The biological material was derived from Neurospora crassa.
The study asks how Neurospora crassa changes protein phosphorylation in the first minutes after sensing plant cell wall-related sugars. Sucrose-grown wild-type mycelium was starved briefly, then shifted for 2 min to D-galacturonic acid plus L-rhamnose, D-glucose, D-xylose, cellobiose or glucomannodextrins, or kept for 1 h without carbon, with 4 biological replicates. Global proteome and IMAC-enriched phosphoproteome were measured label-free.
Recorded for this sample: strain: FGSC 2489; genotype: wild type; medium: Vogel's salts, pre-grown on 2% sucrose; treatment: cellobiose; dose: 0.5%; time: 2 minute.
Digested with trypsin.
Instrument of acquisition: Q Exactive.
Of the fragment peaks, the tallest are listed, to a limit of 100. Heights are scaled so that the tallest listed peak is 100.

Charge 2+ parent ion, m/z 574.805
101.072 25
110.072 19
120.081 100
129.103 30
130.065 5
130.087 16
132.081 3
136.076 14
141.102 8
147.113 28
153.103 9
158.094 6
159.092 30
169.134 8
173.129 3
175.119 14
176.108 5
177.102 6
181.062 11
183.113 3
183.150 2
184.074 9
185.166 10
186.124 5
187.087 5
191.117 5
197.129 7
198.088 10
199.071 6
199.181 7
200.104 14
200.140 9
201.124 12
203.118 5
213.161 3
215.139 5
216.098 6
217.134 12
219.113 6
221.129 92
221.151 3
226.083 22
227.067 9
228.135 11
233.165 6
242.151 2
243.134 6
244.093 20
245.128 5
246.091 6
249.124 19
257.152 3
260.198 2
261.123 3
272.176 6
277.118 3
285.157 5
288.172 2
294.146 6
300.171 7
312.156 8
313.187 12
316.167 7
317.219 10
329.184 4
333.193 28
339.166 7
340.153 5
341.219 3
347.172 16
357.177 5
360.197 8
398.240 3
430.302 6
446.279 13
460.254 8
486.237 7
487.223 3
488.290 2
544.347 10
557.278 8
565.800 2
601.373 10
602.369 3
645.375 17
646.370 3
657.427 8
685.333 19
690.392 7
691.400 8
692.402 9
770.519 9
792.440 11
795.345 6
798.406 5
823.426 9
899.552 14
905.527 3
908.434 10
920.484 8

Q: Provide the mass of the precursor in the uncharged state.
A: 1147.595 Da; that is (m/z − 1.00728) times 2.

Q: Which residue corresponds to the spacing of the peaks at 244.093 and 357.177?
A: Difference 113.084, in line with leucine or isoleucine (L/I) (residue mass 113.084).

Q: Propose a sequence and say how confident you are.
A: QDIFAQLWK
Est. probability: 99%
Runners-up: none in contention

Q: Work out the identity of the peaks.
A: a1 (101.072), F immonium (120.081), y1-H2O (129.103), y1-NH3 (130.087), y1 (147.113), W immonium (159.092), a2 (216.098), b2-H2O (226.083), b2-NH3 (227.067), b2 (244.093), internal-AQL (313.187), y2-NH3 (316.167), a3 (329.184), y2 (333.193), b3-H2O (339.166), b3-NH3 (340.153), internal-FAQ (347.172), b3 (357.177), y3 (446.279), internal-IFAQ (460.254), b4-H2O (486.237), b4-NH3 (487.223), b5-H2O (557.278), p-H2O++ (565.800), y5 (645.375), b6-H2O (685.333), y6 (792.440), y7 (905.527)

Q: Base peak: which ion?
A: m/z 120.081 represents F immonium, namely the immonium ion of phenylalanine.

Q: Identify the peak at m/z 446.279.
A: What appears at m/z 446.279 is y3, namely the last 3 residues (LWK), charge 1+.

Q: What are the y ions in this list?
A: y1, y2, y3, y5, y6 and y7.